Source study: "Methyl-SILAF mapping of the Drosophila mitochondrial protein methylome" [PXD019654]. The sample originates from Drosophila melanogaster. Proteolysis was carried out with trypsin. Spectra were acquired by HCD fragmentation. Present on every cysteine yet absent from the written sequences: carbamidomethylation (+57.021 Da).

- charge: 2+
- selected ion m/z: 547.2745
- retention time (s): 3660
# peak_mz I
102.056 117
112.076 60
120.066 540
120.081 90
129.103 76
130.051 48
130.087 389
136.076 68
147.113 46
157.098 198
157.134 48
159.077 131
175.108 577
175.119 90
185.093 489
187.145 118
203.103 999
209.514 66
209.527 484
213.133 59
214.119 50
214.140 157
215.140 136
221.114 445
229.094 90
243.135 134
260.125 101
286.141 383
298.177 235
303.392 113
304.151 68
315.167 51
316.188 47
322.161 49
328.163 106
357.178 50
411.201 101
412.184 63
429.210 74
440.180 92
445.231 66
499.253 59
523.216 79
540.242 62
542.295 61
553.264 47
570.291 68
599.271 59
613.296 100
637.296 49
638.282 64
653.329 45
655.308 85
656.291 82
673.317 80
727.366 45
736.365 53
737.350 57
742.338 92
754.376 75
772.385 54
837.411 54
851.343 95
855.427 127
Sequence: TTLENGGVTTT
ID confidence: confident, 99%
Calculated monoisotopic mass: 1092.5299 Da
Mass error: +4.2 ppm
Matched intensity: 58%
Cleavages seen: 7 of 10
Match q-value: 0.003
Neutral mass: 1092.534 Da
Cleavage: one end was not made by the enzyme
Order not fixed by the main ion series: N5-G7
Peaks accounted for: y1-H2O = 102.056; y1 = 120.066; internal GV-CO = 129.103; internal GV = 157.098; a2 = 175.108; b2-H2O = 185.093; internal TL-CO = 187.145; b2 = 203.103; internal GGV = 214.119; internal TL = 215.140; y2 = 221.114; internal NGG = 229.094; internal LE = 243.135; b3-H2O = 298.177; y3-H2O = 304.151; internal GGVT = 315.167; b3 = 316.188; y3 = 322.161; internal NGGV = 328.163; internal LEN = 357.178; b4 = 445.231; b6-NH3 = 599.271; b7-H2O = 655.308; b7-NH3 = 656.291; b7 = 673.317; b8-H2O = 754.376; b8 = 772.385; b9-H2O = 855.427